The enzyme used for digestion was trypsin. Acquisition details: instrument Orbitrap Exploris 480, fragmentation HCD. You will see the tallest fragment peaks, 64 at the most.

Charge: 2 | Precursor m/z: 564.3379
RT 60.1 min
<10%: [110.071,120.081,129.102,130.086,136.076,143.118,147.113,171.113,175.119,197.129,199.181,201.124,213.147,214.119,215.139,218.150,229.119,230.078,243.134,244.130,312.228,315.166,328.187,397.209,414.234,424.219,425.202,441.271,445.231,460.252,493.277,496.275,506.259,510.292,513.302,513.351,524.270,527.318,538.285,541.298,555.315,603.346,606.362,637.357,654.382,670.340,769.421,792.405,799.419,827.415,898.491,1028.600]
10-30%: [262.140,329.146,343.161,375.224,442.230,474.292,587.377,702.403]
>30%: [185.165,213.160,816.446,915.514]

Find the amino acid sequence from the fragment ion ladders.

Neutral mass 1126.661 Da (precursor m/z 564.3379, 2+).

y-ion series, C-terminus onward, starting at 19.018 (water plus a proton):
y1 147.113: +128.095 = K
y2 262.140: +115.027 = D
y3 375.224: +113.084 = L/I
y4 474.292: +99.068 = V
y5 587.377: +113.085 = L/I
y6 702.403: +115.026 = D
y7 816.446: +114.043 = N
y8 915.514: +99.068 = V
y9 1028.600: +113.086 = L/I
Remainder from the last y ion to MH+: 99.07 = V

With a proton (1.007) as the starting point, the b ladder from the N-terminus reads:
b2 213.160: +212.153 = a gap consistent with L/I + V
b3 312.228: +99.068 = V
b5 541.298: +229.070 = a gap consistent with D + N
b6 654.382: +113.084 = L/I

We match the spectrum to VLVNDLVLDK, calculated mass 1126.660 Da. The masses do not tell L from I, so that choice is not read from the ladders.

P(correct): 99%
Labelled peaks: 185.165: a2, 213.160: b2, 915.514: y8, 816.446: y7, 375.224: y3, 442.230: int LVND, 343.161: int NDL, 474.292: y4, 329.146: int VND, 262.140: y2, 702.403: y6, 587.377: y5, 541.298: b5, 1028.600: y9, 147.113: y1, 129.102: y1-H2O, 328.187: int DLV, 799.419: y7-NH3, 229.119: int DL, 230.078: int ND, 130.086: y1-NH3, 654.382: b6, 214.119: int VN, 524.270: b5-NH3, 513.302: a5, 637.357: b6-NH3, 898.491: y8-NH3, 312.228: b3, 441.271: int DLVL, 244.130: y2-H2O, 201.124: int DL-CO